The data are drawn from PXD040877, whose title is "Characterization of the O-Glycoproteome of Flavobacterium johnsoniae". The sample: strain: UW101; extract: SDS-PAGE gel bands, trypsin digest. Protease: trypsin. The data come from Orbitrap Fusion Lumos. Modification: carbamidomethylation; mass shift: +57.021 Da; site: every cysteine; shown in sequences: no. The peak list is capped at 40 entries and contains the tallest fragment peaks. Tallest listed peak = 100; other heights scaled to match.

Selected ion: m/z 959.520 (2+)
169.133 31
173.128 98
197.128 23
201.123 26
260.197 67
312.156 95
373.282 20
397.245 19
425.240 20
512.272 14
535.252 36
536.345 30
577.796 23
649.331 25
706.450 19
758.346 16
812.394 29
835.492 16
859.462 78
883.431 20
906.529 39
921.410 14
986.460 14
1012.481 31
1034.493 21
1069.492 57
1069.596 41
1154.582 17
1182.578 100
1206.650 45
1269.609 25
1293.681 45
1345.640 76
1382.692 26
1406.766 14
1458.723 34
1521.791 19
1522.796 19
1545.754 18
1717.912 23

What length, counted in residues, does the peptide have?
17 residues long.

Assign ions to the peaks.
y2 +IK at 260.197 | y3 +I at 373.282 | y4 +Y at 536.345 | y6 +GI at 706.450 | y7 +E at 835.492 | y8 +A at 906.529 | y9 +Y at 1069.596 | y10 +H at 1206.650 | y11 +S at 1293.681 | y12 +L at 1406.766 | y13 +D at 1521.791 | y15 +PV at 1717.912 | y15++ at 859.462 | b2 +TV at 201.123 | b4 +PV at 397.245 | b5 +D at 512.272 | b12 at 1269.609 | b13 +I at 1382.692 | b14 +Y at 1545.754 | a2 at 173.128 | internal VP-CO at 169.133 | internal VP at 197.128 | internal PVD at 312.156 | internal PVDL at 425.240 | internal PVDLSH at 649.331 | y13 iso1 at 1522.796

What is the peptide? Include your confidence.
TVPVDLSHYAEGIYIIK - near certain

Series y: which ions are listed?
y2, y3, y4, y6, y7, y8, y9, y10, y11, y12, y13 and y15.

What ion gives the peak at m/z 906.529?
Peak at m/z 906.529, assigned y8: the last 8 residues (AEGIYIIK), charge 1+.

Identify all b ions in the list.
b2, b4, b5, b12, b13 and b14.